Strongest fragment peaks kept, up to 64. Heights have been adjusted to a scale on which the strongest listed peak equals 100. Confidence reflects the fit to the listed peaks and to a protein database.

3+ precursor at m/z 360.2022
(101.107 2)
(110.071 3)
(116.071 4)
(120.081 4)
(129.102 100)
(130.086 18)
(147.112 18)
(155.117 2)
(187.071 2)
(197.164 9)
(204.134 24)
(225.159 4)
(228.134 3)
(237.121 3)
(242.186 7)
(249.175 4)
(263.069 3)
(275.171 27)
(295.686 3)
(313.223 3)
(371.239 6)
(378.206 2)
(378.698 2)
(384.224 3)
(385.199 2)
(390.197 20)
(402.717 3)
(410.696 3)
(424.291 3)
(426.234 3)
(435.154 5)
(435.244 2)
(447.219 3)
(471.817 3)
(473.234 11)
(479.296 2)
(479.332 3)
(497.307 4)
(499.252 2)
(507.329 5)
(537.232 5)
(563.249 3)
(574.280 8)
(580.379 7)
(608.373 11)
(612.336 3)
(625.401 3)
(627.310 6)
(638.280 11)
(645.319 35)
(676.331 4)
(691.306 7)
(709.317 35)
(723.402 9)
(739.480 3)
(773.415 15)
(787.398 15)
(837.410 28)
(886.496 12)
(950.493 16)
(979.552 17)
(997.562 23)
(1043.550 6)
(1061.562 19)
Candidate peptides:
  KLKATM[+15.9949]DAGK	99%
Calculated monoisotopic mass: 1077.5852 Da
Mass error: -0.4 ppm
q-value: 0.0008
Neutral mass: 1077.585 Da
Order taken from the database: none
Fragment ions:
147.112,y1
204.134,y2
275.171,y3
390.197,y4
537.232,y5
638.280,y6
709.317,y7
837.410,y8
950.493,y9
242.186,b2
402.717,b7++
129.102,y1-H2O
130.086,y1-NH3
473.234,y5-CH4SO
574.280,y6-CH4SO
645.319,y7-CH4SO
691.306,y7-H2O
773.415,y8-CH4SO
410.696,y8-NH3++
886.496,y9-CH4SO
225.159,b2-NH3
424.291,b4-NH3
625.401,b6-CH4SO
787.398,b7-NH3
101.107,a1
313.223,internal LKA
435.154,internal ATM[+15.9949]D

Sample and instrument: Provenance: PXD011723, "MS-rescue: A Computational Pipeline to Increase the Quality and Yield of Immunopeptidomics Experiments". Origin (species): Homo sapiens. Sample conditions: strain: Jurkat; material: cells; health: T-cell acute lymphoblastic leukemia; treatment: lysis with Triton X-100; dose: 0.113% (w/v); detergent concentration: high relative to critical micelle concentration; extract: HLA class I immunoprecipitation (W6/32); fraction: pooled odd fractions. Protease treatment was omitted before the peptides were measured. The mass spectrometer was Orbitrap Fusion Lumos.